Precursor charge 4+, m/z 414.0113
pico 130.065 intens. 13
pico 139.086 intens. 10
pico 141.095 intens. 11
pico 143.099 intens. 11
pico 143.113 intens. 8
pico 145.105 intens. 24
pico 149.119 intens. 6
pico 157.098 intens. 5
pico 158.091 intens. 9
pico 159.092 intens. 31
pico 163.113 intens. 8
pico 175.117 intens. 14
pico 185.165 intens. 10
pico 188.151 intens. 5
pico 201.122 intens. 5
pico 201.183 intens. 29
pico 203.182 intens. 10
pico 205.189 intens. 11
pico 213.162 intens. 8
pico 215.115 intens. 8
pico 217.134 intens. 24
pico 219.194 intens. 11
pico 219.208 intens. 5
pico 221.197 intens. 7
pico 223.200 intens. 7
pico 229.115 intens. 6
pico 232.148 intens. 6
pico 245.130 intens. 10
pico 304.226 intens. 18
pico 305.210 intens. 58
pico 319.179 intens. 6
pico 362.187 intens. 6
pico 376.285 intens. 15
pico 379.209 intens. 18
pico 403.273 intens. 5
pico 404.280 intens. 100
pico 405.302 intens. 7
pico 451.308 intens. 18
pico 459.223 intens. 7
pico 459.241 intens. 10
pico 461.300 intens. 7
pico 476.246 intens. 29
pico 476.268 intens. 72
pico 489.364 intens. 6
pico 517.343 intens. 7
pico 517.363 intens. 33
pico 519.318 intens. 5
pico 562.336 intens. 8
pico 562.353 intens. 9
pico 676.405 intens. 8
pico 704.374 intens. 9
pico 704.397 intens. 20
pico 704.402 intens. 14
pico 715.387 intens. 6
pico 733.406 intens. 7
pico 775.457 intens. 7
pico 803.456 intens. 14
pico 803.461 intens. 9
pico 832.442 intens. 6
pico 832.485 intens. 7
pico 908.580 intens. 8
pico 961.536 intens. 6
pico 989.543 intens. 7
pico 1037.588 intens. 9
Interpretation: [+304.2054]-VIVEK[+304.2054]PFGR (very high)
Molecular formula: C63[13C]14H129N19[15N]2O18
Error: -4.5 ppm
Backbone bonds with an ion: 7 of 8
Source protein: Glucose-6-phosphate 1-dehydrogenase (G6PD, A0ABI7VT67)
Protein positions: 207-215
Protein's organism: Felis catus
Measured neutral mass: 1652.016 Da
Peak annotations:
pico 130.065 intens. 13 (none)
pico 139.086 intens. 10 (none)
pico 141.095 intens. 11 (none)
pico 143.099 intens. 11 (none)
pico 143.113 intens. 8 (none)
pico 145.105 intens. 24 (none)
pico 149.119 intens. 6 (none)
pico 157.098 intens. 5 (none)
pico 158.091 intens. 9 (y1-NH3)
pico 159.092 intens. 31 (none)
pico 163.113 intens. 8 (none)
pico 175.117 intens. 14 (y1)
pico 185.165 intens. 10 (none)
pico 188.151 intens. 5 (none)
pico 201.122 intens. 5 (none)
pico 201.183 intens. 29 (none)
pico 203.182 intens. 10 (none)
pico 205.189 intens. 11 (none)
pico 213.162 intens. 8 (none)
pico 215.115 intens. 8 (y2-NH3)
pico 217.134 intens. 24 (none)
pico 219.194 intens. 11 (none)
pico 219.208 intens. 5 (none)
pico 221.197 intens. 7 (none)
pico 223.200 intens. 7 (none)
pico 229.115 intens. 6 (none)
pico 232.148 intens. 6 (none)
pico 245.130 intens. 10 (none)
pico 304.226 intens. 18 (none)
pico 305.210 intens. 58 (cleaved tag)
pico 319.179 intens. 6 (none)
pico 362.187 intens. 6 (y3-NH3)
pico 376.285 intens. 15 (a1)
pico 379.209 intens. 18 (y3)
pico 403.273 intens. 5 (none)
pico 404.280 intens. 100 (b1)
pico 405.302 intens. 7 (none)
pico 451.308 intens. 18 (none)
pico 459.223 intens. 7 (none)
pico 459.241 intens. 10 (y4-NH3)
pico 461.300 intens. 7 (none)
pico 476.246 intens. 29 (none)
pico 476.268 intens. 72 (y4)
pico 489.364 intens. 6 (a2)
pico 517.343 intens. 7 (none)
pico 517.363 intens. 33 (b2)
pico 519.318 intens. 5 (none)
pico 562.336 intens. 8 (none)
pico 562.353 intens. 9 (none)
pico 676.405 intens. 8 (none)
pico 704.374 intens. 9 (none)
pico 704.397 intens. 20 (none)
pico 704.402 intens. 14 (none)
pico 715.387 intens. 6 (none)
pico 733.406 intens. 7 (none)
pico 775.457 intens. 7 (none)
pico 803.456 intens. 14 (none)
pico 803.461 intens. 9 (none)
pico 832.442 intens. 6 (none)
pico 832.485 intens. 7 (none)
pico 908.580 intens. 8 (y5)
pico 961.536 intens. 6 (none)
pico 989.543 intens. 7 (none)
pico 1037.588 intens. 9 (y6)

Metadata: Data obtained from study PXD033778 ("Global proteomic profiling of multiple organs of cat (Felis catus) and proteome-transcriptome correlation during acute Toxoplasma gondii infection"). Source organism: Felis catus. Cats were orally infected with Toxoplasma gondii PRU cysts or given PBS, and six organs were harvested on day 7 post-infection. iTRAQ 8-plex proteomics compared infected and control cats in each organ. Experimental condition: time: 7 days post-infection. Enzyme used for proteolysis: trypsin. The spectra were recorded on TripleTOF 5600.